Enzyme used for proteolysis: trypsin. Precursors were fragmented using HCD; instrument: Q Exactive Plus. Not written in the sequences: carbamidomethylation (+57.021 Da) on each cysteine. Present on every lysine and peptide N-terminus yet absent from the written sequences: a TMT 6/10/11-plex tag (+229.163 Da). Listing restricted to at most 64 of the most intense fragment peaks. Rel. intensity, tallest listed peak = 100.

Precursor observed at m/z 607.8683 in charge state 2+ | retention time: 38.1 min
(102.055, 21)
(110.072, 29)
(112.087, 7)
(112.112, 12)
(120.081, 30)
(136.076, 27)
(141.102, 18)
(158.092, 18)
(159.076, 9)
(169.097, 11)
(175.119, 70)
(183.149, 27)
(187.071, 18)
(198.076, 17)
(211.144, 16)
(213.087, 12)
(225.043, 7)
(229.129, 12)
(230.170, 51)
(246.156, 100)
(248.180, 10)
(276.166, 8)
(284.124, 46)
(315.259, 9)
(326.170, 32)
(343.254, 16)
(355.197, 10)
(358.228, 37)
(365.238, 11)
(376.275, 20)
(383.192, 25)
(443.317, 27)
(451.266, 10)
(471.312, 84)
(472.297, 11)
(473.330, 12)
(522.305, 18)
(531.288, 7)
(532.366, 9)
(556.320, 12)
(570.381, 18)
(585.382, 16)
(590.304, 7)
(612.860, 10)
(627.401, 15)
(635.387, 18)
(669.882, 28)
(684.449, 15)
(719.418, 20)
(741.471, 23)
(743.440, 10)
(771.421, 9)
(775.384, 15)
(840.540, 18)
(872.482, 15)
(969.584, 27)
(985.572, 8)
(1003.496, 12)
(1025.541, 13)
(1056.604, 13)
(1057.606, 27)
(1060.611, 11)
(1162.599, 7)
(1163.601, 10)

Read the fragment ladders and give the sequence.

A precursor at m/z 607.8683 with charge 2+ means a neutral mass of 1213.722 Da.

y series, C-terminal end first, starting from the mass of water plus a proton (19.018):
y1 175.119: +156.101 = R
y2 246.156: +71.037 = A
y 531.288: +285.132 = a mass that would fit E + R, or V + W
y 743.440: +212.152 = a mass that would fit L/I + V
y 872.482: +129.042 = E
Difference between MH+ and the last y ion: 342.25 = L/I with the terminal +229.16

We read the b series from the N-terminus, starting from a proton (1.007):
b1 343.254: +342.247 = L/I with the terminal +229.16
b2 472.297: +129.043 = E
b3 585.382: +113.085 = L/I
b4 684.449: +99.067 = V
b5 741.471: +57.022 = G
b6 840.540: +99.069 = V
b7 969.584: +129.044 = E
What is left from the last b ion to MH+ less water: 227.13 = a mass that would fit A + R, or L/I + N, or Q + V

Spectrum assigned to LELVGVEAR (calc. 1213.723 Da). The mass differences alone cannot distinguish L from I.

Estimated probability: 99%
Marked peaks: 102.055 = Imm-E | 112.087 = Imm-R-NH3 | 158.092 = y1-NH3 | 175.119 = y1 | 229.129 = y2-NH3 | 230.170 = intact tag | 246.156 = y2 | 315.259 = a1 | 343.254 = b1 | 472.297 = b2 | 531.288 = y5 | 585.382 = b3 | 684.449 = b4 | 741.471 = b5 | 743.440 = y7 | 840.540 = b6 | 872.482 = y8 | 969.584 = b7